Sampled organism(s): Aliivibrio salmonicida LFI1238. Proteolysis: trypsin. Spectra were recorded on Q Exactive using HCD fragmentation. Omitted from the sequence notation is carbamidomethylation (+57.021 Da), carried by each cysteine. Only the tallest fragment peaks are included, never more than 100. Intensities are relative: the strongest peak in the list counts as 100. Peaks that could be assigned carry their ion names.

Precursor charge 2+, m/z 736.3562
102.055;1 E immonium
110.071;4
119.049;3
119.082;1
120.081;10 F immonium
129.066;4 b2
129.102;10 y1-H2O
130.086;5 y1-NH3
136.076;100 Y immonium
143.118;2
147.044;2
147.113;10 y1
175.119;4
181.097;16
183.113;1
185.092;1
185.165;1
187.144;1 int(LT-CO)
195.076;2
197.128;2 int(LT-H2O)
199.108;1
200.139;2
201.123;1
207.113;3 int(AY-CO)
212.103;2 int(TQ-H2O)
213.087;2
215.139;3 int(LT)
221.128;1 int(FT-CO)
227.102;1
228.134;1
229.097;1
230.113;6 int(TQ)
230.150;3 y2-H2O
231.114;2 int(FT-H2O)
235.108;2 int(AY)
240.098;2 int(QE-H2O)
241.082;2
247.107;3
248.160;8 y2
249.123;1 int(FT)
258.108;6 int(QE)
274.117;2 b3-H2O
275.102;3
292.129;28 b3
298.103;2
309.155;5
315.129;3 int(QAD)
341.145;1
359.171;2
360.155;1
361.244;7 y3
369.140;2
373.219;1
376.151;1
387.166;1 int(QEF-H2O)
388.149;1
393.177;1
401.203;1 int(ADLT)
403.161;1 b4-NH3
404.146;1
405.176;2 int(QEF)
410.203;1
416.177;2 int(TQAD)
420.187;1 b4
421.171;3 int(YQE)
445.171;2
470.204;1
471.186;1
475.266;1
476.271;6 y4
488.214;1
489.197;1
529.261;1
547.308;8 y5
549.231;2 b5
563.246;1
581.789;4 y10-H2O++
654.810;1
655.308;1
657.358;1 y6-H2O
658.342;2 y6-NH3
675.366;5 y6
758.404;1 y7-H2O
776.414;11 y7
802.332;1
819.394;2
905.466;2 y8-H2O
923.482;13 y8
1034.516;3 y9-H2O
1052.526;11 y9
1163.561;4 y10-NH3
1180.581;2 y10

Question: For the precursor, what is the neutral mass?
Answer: With 1.00728 as the proton mass, (m/z − 1.00728) × 2 = 1470.698 Da.

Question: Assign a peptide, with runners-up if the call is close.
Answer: GAYQEFTQADLTK
Assignment confidence: 99%

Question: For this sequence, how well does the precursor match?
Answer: Since the calculated m/z is 736.3568, the error works out to -0.8 ppm.

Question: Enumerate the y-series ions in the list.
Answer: y1, y2, y3, y4, y5, y6, y7, y8, y9 and y10.

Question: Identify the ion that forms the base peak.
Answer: The peak at m/z 136.076 is assigned to Y immonium, which represents the immonium ion of tyrosine.